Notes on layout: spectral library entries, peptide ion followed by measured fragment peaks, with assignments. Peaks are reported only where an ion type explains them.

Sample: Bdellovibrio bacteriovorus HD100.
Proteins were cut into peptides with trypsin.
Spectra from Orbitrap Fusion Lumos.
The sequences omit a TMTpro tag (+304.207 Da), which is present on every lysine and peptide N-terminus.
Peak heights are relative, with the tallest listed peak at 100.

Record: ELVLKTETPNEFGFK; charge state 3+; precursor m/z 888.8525
305.2147 43 whole tag
434.2567 44 b1+
451.3203 74 y1+
646.4084 57 b3+
655.4115 51 y3+
711.4431 100 b7++
761.9662 66 b8++
883.1818 51 p-NH3+++
931.5136 41 y5+
1142.6115 60 y7+
1243.6760 39 y8+
Match confidence: confident

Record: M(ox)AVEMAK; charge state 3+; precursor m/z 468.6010
305.2137 57 whole tag
451.3191 100 y1+
452.2489 42 b1+
459.2860 9 b2-CH4SO+
522.3561 50 y2+
523.2861 60 b2+
622.3528 13 b3+
653.3957 12 y3+
687.4006 10 b4-CH4SO+
751.3958 28 b4+
Match confidence: confident

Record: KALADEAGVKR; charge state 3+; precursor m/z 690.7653
305.2144 17 whole tag
417.7771 44 y5++
461.3237 14 b3++
482.2986 100 y6++
554.3545 25 b5++
685.0915 82 p-NH3+++
737.5157 21 b1+
834.5505 21 y5+
946.5662 62 y6-NH3+
963.5884 58 y6+
1078.6113 15 y7+
1107.7024 56 b5+
1149.6514 22 y8+
1236.7434 15 b6+
1262.7292 15 y9+
1333.7760 25 y10+
Match confidence: confident

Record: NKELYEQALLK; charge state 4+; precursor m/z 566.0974
136.0754 16 imm(Y)
240.0968 7 int. EQ-H2O
258.1073 2 int. EQ
265.1179 2 int. YE-CO
282.7056 2 y2++
293.1124 7 int. YE
305.2131 6 whole tag
419.2563 3 b1+
426.2830 10 b2++
451.3191 68 y1+
490.8037 55 b3++
547.3455 100 b4++
564.4028 62 y2+
628.8773 57 b5++
677.4860 14 y3+
693.3981 48 b6++
748.5229 5 y4+
757.4270 41 b7++
792.9450 26 b8++
Match confidence: confident

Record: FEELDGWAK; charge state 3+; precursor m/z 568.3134
159.0914 62 imm(W)
216.1122 8 int. GW-CO
229.1179 4 int. LD
244.1073 8 int. GW
305.2137 6 whole tag
346.2084 6 y3-NH3++
424.2877 3 a1+
451.3193 93 y1+
452.2823 19 b1+
522.3561 100 y2+
553.3290 3 a2+
581.3242 31 b2+
682.3708 11 a3+
692.3565 4 b3-H2O+
708.4365 4 y3+
710.3669 72 b3+
765.4586 6 y4+
795.4587 5 a4+
823.4498 13 b4+
880.4822 3 y5+
938.4764 29 b5+
995.4990 43 b6+
Match confidence: confident